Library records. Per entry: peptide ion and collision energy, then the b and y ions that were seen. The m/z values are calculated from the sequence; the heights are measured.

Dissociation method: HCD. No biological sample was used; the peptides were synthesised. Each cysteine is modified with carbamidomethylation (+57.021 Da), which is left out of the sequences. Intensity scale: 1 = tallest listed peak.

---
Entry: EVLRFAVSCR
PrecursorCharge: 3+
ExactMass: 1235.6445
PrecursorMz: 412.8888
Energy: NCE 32
mz: [175.119,211.594,229.118,261.129,335.150,422.182,448.232,498.303,504.774,521.250,554.308,592.287,716.409,739.356]
abundance: [0.224,0.031,0.010,0.020,0.122,1.000,0.275,0.020,0.633,0.633,0.112,0.133,0.031,0.102]
ann: ["y1","y3^2+","b2","y4^2+","y2","y3","y7^2+","b4","y8^2+","y4","y9^2+","y5","b6","y6"]

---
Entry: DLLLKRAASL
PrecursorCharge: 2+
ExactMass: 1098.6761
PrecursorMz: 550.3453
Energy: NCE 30
mz: [132.102,219.134,229.118,323.206,342.202,370.245,379.748,436.290,441.282,455.286,484.798,492.832,517.309,645.404,739.482,758.488,871.572,881.557,968.589]
abundance: [0.400,0.190,0.980,0.060,0.590,0.030,0.240,1.000,0.150,0.070,0.170,0.630,0.330,0.760,0.030,0.990,0.420,0.090,0.040]
ann: ["y1","y2","b2","y6^2+","b3","b6^2+","y7^2+","y8^2+","b8^2+","b4","b9^2+","y9^2+","y5","y6","b6","y7","y8","b8","b9"]

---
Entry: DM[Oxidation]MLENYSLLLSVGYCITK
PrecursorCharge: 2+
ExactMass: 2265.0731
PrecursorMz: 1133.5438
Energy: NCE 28
mz: [147.113,248.160,263.070,394.110,507.194,521.275,636.237,741.360,840.428,913.343,927.460,1040.544,1153.629,1226.543,1266.713,1353.745,1516.808,1630.851]
abundance: [0.050,0.110,0.100,0.490,0.170,0.210,0.200,0.610,0.240,0.280,1.000,0.530,0.520,0.200,0.200,0.440,0.090,0.100]
ann: ["y1","y2","b2","b3","b4","y4","b5","y6","y7","b7","y8","y9","y10","b10","y11","y12","y13","y14"]

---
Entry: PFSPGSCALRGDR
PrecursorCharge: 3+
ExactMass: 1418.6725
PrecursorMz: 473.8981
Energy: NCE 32
mz: [175.119,245.128,332.160,347.167,467.730,496.241,544.767,573.267,588.283,661.817,917.419]
abundance: [0.260,0.200,0.100,0.020,0.030,0.100,0.760,0.050,1.000,0.600,0.020]
ann: ["y1","b2","b3","y3","y8^2+","y9^2+","y10^2+","b6","y11^2+","y12^2+","b9"]

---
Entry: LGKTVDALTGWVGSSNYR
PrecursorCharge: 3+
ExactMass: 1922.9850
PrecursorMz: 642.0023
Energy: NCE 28
mz: [175.119,338.182,391.693,450.263,452.225,478.774,499.324,539.257,571.814,614.351,621.348,626.289,683.311,685.388,782.379,798.472,899.520,956.541,968.458,1025.480,1126.528,1142.620]
abundance: [0.020,0.010,0.030,0.020,0.010,0.010,0.020,0.050,0.040,0.030,0.040,0.120,1.000,0.050,0.290,0.070,0.040,0.130,0.050,0.070,0.020,0.070]
ann: ["y1","y2","y7^2+","b9^2+","y3","b10^2+","b5","y4","b11^2+","b6","b12^2+","y5","y6","b7","y7","b8","b9","b10","y8","y9","y10","b11"]

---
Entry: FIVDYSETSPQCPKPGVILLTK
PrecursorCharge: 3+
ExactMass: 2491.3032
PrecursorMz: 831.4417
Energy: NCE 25
mz: [147.113,248.160,261.160,360.228,361.245,474.329,475.255,533.355,638.318,725.350,725.926,769.442,819.966,840.555,854.393,884.487,928.003,955.441,1009.535,1065.703,1067.048,1116.583,1173.606,1450.845]
abundance: [0.018,0.071,1.000,0.143,0.036,0.036,0.214,0.036,0.107,0.036,0.339,0.268,0.393,0.071,0.018,0.268,0.714,0.018,0.339,0.071,0.554,0.589,0.018,0.054]
ann: ["y1","y2","b2","b3","y3","y4","b4","y10^2+","b5","b6","y13^2+","y14^2+","y15^2+","y8","b7","y16^2+","y17^2+","b8","y18^2+","y10","y19^2+","y20^2+","b21^2+","y13"]

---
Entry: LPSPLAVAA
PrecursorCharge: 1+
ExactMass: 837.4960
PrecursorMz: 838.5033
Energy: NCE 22
mz: [211.144,298.176,395.229,508.313,541.334,579.350,628.366,678.419,725.419,749.456]
abundance: [0.020,0.020,0.060,0.110,0.310,0.300,0.080,1.000,0.080,0.590]
ann: ["b2","b3","b4","b5","y6","b6","y7","b7","y8","b8"]

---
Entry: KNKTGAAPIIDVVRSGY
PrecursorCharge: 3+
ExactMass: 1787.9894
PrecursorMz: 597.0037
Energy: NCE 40
mz: [182.081,239.103,243.145,326.135,336.195,340.690,384.722,441.264,472.288,482.236,511.287,529.309,555.319,581.304,600.346,671.383,680.373,768.436,795.400,881.520,908.484,1021.568,1109.631,1118.620]
abundance: [0.060,0.020,0.080,0.020,0.030,0.060,0.360,0.070,0.010,0.140,0.010,0.030,0.020,0.350,0.080,0.340,0.680,0.030,1.000,0.130,0.700,0.140,0.010,0.060]
ann: ["y1","y2","b2","y3","b7^2+","y6^2+","b8^2+","b9^2+","b4","y4","y9^2+","b5","b11^2+","y5","b6","b7","y6","b8","y7","b9","y8","y9","b11","y10"]

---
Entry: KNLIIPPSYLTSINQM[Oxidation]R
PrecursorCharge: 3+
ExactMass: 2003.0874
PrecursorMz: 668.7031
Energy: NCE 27
mz: [175.119,322.154,340.229,356.229,382.690,433.213,450.213,469.313,489.755,513.803,564.256,570.345,582.397,620.869,677.340,679.450,711.856,764.372,863.535,865.420,978.504,1026.598,1139.682]
abundance: [0.146,0.042,0.083,0.062,0.062,0.146,0.125,0.250,0.062,0.062,0.583,0.104,1.000,0.083,0.354,0.062,0.562,0.583,0.208,0.750,0.083,0.542,0.083]
ann: ["y1","y2","b6^2+","b3","y6^2+","y7^2+","y3","b4","y8^2+","b9^2+","y4","b10^2+","b5","b11^2+","y5","b6","y12^2+","y6","b8","y7","y8","b9","b10"]

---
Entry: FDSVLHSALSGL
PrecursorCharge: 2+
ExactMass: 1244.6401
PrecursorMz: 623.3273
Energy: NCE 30
mz: [132.102,189.123,263.103,276.155,350.135,389.239,429.211,449.203,485.753,529.269,562.287,684.367,699.346,786.378,797.452,857.415,896.520,970.499,983.552,1057.531,1098.579,1114.553]
abundance: [0.780,1.000,0.440,0.550,0.170,0.060,0.090,0.040,0.030,0.040,0.060,0.130,0.220,0.200,0.100,0.490,0.050,0.640,0.330,0.210,0.090,0.160]
ann: ["y1","y2","b2","y3","b3","y4","b8^2+","b4","b9^2+","b10^2+","b5","y7","b6","b7","y8","b8","y9","b9","y10","b10","y11","b11"]

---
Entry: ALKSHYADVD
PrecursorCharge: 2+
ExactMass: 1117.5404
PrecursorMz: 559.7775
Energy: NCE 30
mz: [134.045,185.128,233.113,348.140,350.692,386.211,419.177,443.725,467.717,493.259,524.259,537.314,582.241,700.378,719.299,771.415,806.332,886.442,934.427,985.510]
abundance: [0.090,0.120,0.170,0.030,0.050,0.050,0.020,1.000,0.090,0.220,0.040,0.090,0.020,0.090,0.020,0.110,0.070,0.350,0.190,0.040]
ann: ["y1","b2","y2","y3","b6^2+","b7^2+","y4","b8^2+","y8^2+","b9^2+","y9^2+","b5","y5","b6","y6","b7","y7","b8","y8","b9"]

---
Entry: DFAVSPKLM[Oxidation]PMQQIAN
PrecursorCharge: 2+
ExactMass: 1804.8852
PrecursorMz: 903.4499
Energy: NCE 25
mz: [133.061,204.098,263.103,317.182,334.140,433.208,445.241,503.257,520.240,551.784,573.299,617.293,643.833,681.333,687.349,736.884,745.363,801.392,801.905,837.423,845.936,858.472,1005.507,1233.601,1286.660,1361.659,1373.692]
abundance: [0.120,0.140,0.270,0.150,0.810,0.420,0.100,0.060,0.280,0.080,0.170,0.070,0.070,0.180,0.080,0.080,1.000,0.370,0.640,0.270,0.100,0.100,0.650,0.160,0.160,0.090,0.130]
ann: ["y1","y2","b2","y3","b3","b4","y4","b9^2+","b5","b10^2+","y5","b6","y11^2+","b12^2+","y12^2+","y13^2+","b13^2+","y7","b14^2+","b15^2+","y15^2+","b8","b9","b11","y11","b12","y12"]